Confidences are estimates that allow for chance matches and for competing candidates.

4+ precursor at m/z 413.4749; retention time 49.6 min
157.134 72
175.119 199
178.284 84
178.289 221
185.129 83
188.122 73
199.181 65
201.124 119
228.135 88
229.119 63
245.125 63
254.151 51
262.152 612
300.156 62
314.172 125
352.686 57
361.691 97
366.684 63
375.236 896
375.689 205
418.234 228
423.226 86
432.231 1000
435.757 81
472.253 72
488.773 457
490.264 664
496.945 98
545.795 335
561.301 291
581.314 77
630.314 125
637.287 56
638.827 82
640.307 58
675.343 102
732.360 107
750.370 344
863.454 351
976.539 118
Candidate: GFHHGTLLLNADLSR 99%
PTMs: none | Molecular formula: C73H115N23O21 | Mass error: +4.1 ppm | Explained intensity: 84% | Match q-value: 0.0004 | Protein match: Lipoate-protein ligase A (lplA, P60776) | Protein positions: 147-161 | Protein's organism: Escherichia coli | Observed mass: 1649.870 Da | Residues whose order the peaks leave open: G1-T6
Peak labels: b8^2 (432.231), y3 (375.236), y4 (490.264), y2 (262.152), b9^2 (488.773), b8 (863.454), b7 (750.370), b10^2 (545.795), y5 (561.301), b7^2 (375.689), y1 (175.119), b12-NH3^2 (630.314), LS internal (201.124), b9 (976.539), b7-H2O (732.360), y6 (675.343), LN internal (228.135), b8-H2O^2 (423.226), b12^2 (638.827), b11^2 (581.314), y3^2 (188.122), y4-H2O (472.253), y2-NH3 (245.125), b7-H2O^2 (366.684), DL internal (229.119), ADL internal (300.156), b6 (637.287)

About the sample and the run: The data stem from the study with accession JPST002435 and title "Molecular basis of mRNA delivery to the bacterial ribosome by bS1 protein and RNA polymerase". The biological material was derived from Escherichia coli. Conditions of this sample: fraction: peptide SEC fraction 11. The peptides come from proteins digested with trypsin. Acquisition details: instrument Orbitrap Fusion Lumos, fragmentation HCD.